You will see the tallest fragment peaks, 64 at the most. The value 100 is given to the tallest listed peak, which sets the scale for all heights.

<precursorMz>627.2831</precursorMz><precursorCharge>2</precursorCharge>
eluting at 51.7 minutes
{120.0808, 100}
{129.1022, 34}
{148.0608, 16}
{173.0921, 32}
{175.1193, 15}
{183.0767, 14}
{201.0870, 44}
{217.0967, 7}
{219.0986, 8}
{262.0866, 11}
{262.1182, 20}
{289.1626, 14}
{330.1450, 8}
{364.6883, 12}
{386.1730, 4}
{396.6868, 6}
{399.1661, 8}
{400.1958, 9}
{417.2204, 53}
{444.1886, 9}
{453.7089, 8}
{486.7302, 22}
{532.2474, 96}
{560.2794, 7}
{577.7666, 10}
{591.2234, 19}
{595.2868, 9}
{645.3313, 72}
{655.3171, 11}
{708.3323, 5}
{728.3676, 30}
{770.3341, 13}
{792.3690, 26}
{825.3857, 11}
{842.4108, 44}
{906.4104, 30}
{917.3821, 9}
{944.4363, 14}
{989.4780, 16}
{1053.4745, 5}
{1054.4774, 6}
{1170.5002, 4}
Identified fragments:
120.0808 → immonium F
173.0921 → a2+
175.1193 → y1+
183.0767 → b2-H2O+
201.0870 → b2+
262.0866 → int. NM[Oxidation]
262.1182 → int. FN
289.1626 → y2+
330.1450 → b3-H2O+
364.6883 → y6-CH4SO++
396.6868 → y6++
400.1958 → y3-NH3+
417.2204 → y3+
444.1886 → b4-H2O+
453.7089 → y7++
532.2474 → y4+
591.2234 → b5-H2O+
595.2868 → p-CH4SO++
645.3313 → y5+
728.3676 → y6-CH4SO+
792.3690 → y6+
842.4108 → y7-CH4SO+
906.4104 → y7+
989.4780 → y8-CH4SO+
1053.4745 → y8+
1054.4774 → y8+ isotope
Candidates:
- EAFNM[Oxidation]IDQNR: 99%
Observed mass: 1252.552 Da

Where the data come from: The material is from Homo sapiens. Experimental condition: strain: MDA-MB-231; material: cell lysate; extract: RNA pull-down with biotinylated antisense probe, on-bead tryptic digest. The protease here was trypsin. Fragmentation was carried out by HCD, with Orbitrap Exploris 480 as the instrument.